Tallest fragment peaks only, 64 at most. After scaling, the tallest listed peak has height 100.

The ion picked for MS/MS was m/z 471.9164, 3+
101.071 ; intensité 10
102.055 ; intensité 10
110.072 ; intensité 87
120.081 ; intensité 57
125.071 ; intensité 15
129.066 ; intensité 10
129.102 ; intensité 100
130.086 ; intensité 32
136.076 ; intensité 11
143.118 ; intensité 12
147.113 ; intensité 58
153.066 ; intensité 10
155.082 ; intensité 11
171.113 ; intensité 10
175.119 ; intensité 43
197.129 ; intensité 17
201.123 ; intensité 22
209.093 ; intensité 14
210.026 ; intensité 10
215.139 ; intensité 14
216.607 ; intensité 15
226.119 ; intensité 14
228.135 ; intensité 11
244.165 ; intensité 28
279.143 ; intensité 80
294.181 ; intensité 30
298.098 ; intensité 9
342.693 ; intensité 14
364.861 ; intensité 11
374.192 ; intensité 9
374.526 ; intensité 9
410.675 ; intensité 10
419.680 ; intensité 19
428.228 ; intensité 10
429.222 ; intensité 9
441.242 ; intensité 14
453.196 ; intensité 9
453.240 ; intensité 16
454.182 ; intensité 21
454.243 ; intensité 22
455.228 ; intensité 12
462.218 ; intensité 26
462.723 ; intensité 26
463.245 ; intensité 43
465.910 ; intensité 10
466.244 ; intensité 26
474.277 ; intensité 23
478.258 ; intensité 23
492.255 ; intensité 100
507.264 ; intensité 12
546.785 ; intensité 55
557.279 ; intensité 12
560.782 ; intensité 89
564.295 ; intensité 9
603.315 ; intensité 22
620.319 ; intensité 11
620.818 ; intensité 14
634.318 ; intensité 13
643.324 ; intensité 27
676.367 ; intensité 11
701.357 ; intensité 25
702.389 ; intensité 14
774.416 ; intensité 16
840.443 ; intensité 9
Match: RREDQGLQHFK
Assignment confidence: secure, 99%
Formula: C60H96N22O18; Error: +0.1 ppm; Explained intensity: 51%; Protein match: Hexokinase HKDC1 (Hkdc1, Q91W97); Residues: 842-852; Observed mass: 1412.727 Da
Peaks accounted for: 101.071: imm(Q) | 102.055: imm(E) | 110.072: imm(H) | 120.081: imm(F) | 129.102: y1-H2O | 130.086: y1-NH3 | 143.118: int GL-CO | 147.113: y1 | 171.113: int GL | 279.143: b4++ | 294.181: y2 | 428.228: b7++ | 465.910: precursor-H2O+++ | 466.244: precursor-NH3+++ | 492.255: b8++ | 557.279: b4 | 560.782: b9++ | 620.319: y10-H2O++ | 620.818: y10-H2O++ M+1 | 634.318: b10++ | 840.443: y7-NH3

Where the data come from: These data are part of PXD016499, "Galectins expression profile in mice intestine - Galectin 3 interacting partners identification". Sample species: Mus musculus. Recorded for this sample: strain: C57BL/6; material: jejunum enterocytes. Protein cleavage by trypsin. Fragmentation by HCD.